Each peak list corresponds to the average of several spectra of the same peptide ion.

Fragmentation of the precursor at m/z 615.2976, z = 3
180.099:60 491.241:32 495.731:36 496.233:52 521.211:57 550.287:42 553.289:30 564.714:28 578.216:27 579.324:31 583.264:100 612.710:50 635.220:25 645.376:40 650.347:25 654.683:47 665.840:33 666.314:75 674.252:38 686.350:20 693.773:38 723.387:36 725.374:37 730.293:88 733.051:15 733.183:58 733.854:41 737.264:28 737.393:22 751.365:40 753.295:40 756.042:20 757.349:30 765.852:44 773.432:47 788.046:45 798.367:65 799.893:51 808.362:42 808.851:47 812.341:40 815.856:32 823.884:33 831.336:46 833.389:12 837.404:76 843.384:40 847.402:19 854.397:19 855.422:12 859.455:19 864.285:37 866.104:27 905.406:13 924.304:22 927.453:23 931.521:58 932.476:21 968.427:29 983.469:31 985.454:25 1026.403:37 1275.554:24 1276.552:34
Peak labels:
496.23 → y4
583.26 → y5 +S
730.29 → y6 +M[Oxidation]
843.38 → y7 +L
495.73 → y8²⁺ +F
765.85 → y13²⁺
725.37 → b7
733.85 → y13-CH4SO²⁺
757.35 → y13-NH3²⁺
553.29 → b5-H2O
650.35 → b6-H2O
983.47 → b9-H2O
666.31 → b12-NH3²⁺
Rank 1: EAIKEPGEFLM[Oxidation]SDFSK
ID confidence: 90%
PTMs: oxidation on M11; Theoretical neutral mass: 1842.8710 Da; Cleavages seen: 7 of 15

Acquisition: The sample was obtained from Zea mays. The method of fragmentation was CID.